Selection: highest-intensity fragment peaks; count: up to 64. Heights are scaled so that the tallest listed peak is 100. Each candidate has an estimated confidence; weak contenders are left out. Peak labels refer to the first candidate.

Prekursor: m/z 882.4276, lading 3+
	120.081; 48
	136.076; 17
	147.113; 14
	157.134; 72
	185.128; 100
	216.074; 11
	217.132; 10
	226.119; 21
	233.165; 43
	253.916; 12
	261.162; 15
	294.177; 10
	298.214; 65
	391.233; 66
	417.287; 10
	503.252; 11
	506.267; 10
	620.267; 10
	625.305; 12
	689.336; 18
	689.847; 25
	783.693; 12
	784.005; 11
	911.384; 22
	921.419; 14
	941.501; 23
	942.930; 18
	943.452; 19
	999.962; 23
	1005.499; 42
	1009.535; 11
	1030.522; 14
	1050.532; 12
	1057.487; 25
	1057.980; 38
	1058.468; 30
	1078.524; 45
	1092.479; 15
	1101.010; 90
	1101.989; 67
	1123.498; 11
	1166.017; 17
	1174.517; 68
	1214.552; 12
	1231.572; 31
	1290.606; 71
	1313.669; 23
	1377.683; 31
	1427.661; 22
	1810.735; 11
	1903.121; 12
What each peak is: {"120.08": "immonium F", "147.11": "y1", "157.13": "a2", "185.13": "b2", "233.17": "LF-CO internal", "261.16": "LF internal", "294.18": "y2", "298.21": "b3", "391.23": "y3", "506.27": "y4", "942.93": "y16 2+", "999.96": "y17 2+", "1057.49": "y18 2+", "1057.98": "y18 2+ isotope", "1078.52": "y9", "1092.48": "y19-NH3 2+", "1101.01": "y19 2+", "1166.02": "y20-NH3 2+", "1174.52": "y20 2+", "1290.61": "y11", "1427.66": "y12"}
Leading candidate: ALLFSN[+0.9840]NSQELHPDPFQAEDPFK (confidence 90%); else ALLFSNN[+0.9840]SQELHPDPFQAEDPFK (confidence 5%)
Mass error: +6.2 ppm
Intensity explained: 61%
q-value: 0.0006
Source protein: Epidermal growth factor receptor substrate 15-like 1 (Eps15l1, Q60902)
Species: Mus musculus

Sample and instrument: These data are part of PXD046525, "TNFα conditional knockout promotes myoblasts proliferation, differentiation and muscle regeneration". The sample was prepared from Mus musculus. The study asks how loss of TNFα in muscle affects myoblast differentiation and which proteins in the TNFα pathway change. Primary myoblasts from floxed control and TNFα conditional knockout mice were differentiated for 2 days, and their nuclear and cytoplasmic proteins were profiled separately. The protease used was trypsin. MS/MS on Orbitrap Exploris 480, fragmentation by HCD.